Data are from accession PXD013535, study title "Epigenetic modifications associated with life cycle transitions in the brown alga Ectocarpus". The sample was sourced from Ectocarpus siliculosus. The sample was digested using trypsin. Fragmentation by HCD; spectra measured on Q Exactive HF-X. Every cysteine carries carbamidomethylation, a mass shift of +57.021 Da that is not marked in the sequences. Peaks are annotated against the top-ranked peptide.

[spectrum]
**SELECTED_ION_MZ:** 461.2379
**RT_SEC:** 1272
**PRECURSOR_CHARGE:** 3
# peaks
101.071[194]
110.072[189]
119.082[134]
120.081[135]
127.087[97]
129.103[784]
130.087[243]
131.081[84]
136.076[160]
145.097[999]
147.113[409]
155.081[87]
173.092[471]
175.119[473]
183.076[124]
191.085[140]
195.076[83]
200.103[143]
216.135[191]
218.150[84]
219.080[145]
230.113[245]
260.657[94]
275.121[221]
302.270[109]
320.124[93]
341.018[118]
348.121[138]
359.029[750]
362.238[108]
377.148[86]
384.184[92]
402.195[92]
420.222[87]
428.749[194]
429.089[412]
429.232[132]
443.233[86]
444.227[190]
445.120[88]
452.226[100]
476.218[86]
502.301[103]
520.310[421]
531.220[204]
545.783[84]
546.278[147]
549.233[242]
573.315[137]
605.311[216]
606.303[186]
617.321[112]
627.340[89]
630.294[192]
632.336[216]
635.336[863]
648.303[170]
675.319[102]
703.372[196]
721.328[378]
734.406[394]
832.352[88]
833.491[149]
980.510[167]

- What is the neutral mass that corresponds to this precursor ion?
  Result 1380.692 Da; calc: (m/z − 1.00728) × 3.

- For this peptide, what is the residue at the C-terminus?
  The residue is lysine (K).

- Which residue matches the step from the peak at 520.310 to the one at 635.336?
  The residue matching the gap of 115.026 is aspartate (D), residue mass 115.027.

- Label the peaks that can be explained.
  imm. Q at 101.071; y1-H2O at 129.103; y1-NH3 at 130.087; a2 at 145.097; y1 at 147.113; b2-H2O at 155.081; b2 at 173.092; internal SK at 216.135; internal TQ at 230.113; y5++ at 260.657; y3 at 362.238; internal TQM(ox) at 377.148; b4-H2O at 384.184; b4 at 402.195; internal TQM(ox)V at 476.218; y5-H2O at 502.301; y5 at 520.310; b5-H2O at 531.220; y10-H2O++ at 545.783; y10-NH3++ at 546.278; b5 at 549.233; y11-CH4SO++ at 573.315; y11++ at 605.311; y6-H2O at 617.321; b6-H2O at 630.294; y6 at 635.336; b6 at 648.303; y7 at 734.406; y9 at 980.510

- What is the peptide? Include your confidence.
  TATQM(ox)VVDGTSKK, probability 0.99

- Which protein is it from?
  Glyceraldehyde-3-phosphate dehydrogenase (GAP, D7FSU9), residues 224 to 236.